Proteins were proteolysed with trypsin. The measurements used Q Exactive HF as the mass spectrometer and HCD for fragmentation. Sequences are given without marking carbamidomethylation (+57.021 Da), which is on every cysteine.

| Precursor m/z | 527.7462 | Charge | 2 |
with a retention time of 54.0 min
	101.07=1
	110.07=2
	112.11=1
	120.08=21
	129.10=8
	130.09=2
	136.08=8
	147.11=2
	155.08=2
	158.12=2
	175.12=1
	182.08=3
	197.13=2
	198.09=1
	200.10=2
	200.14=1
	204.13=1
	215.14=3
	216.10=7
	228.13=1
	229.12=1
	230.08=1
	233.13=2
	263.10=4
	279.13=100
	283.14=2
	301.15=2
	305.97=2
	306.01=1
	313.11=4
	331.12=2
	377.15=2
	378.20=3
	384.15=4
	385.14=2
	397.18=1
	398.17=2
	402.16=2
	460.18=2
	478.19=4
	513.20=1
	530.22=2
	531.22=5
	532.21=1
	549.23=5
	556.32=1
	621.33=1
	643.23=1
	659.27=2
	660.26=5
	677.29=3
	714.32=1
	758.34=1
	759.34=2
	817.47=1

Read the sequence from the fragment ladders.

Since the precursor at m/z 527.7462 has charge 2+, its neutral mass is 1053.478 Da.

y ladder, starting at 19.018 for water plus a proton, read from the C-terminus:
y1 182.08: +163.06 = Y
y2 279.13: +97.05 = P
y3 378.20: +99.07 = V
Final y -> MH+: 676.29 = a gap that this step does not resolve

Reading from the N-terminal end, the b series starts at a proton (1.007):
b2 263.10: +262.09 = a gap that may be D + F, or M + M (this step gives no order)
b3 377.15: +114.05 = N
b4 478.19: +101.04 = T
b5 549.23: +71.04 = A
b6 677.29: +128.06 = Q
The last b ion falls 359.18 short of MH+ minus water, which corresponds to a gap that this step does not resolve

Reading, N- to C-terminus: (262.09 Da)NTAQVPY (unresolved stretches are given as masses).

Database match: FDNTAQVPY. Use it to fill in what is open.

262.09 = FD (calculated 262.095)
Its calculated mass is 1053.477 Da, and the precursor gives 1053.478.

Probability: 0.99
Fragment assignments: 101.07 -> imm(Q) | 120.08 -> imm(F) | 136.08 -> imm(Y) | 182.08 -> y1 | 197.13 -> int. VP | 198.09 -> int. NT-H2O | 200.10 -> int. AQ | 200.14 -> int. QV-CO | 216.10 -> int. NT | 228.13 -> int. QV | 230.08 -> int. DN | 263.10 -> b2 | 279.13 -> y2 | 283.14 -> int. TAQ-H2O | 301.15 -> int. TAQ | 313.11 -> int. DNT-H2O | 331.12 -> int. DNT | 377.15 -> b3 | 378.20 -> y3 | 402.16 -> int. DNTA | 460.18 -> b4-H2O | 478.19 -> b4 | 531.22 -> b5-H2O | 532.21 -> b5-NH3 | 549.23 -> b5 | 659.27 -> b6-H2O | 660.26 -> b6-NH3 | 677.29 -> b6 | 758.34 -> b7-H2O | 759.34 -> b7-NH3